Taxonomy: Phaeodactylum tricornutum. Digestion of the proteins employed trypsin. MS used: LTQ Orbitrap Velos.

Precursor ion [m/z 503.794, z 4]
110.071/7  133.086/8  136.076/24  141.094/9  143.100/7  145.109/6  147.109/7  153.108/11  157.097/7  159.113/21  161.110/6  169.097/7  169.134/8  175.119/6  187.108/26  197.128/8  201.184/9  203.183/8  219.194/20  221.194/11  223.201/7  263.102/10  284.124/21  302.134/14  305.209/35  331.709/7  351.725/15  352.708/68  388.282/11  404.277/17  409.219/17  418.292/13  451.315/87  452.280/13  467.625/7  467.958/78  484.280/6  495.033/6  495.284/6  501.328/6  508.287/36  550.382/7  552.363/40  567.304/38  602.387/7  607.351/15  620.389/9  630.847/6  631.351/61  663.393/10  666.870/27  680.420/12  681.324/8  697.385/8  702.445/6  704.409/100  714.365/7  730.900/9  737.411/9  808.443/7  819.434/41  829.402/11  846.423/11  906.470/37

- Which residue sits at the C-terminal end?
  Lysine, symbol K.

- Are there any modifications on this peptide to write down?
  Yes, it carries an iTRAQ 8-plex tag on the N-terminus, an iTRAQ 8-plex tag on K5 and an iTRAQ 8-plex tag on K9.

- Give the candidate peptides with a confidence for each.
  (+304.21)-FDFDK(+304.21)AQTK(+304.21)
Confidence: very high, 99%

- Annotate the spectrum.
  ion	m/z
y1	451.315
y2	552.363
y3	680.420
b1	452.280
b2	567.304
b3	714.365
b4	829.402
b5 2+	631.351
b6 2+	666.870
b7 2+	730.900
y3-NH3	663.393
y3-H2O 2+	331.709
intact tag	305.209

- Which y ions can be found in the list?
  y1, y2 and y3.

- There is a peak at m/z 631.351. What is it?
  mz=631.351; ion=b5 2+; description=the first 5 residues (FDFDK), charge 2+

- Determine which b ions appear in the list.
  b1, b2, b3, b4, b5, b6 and b7.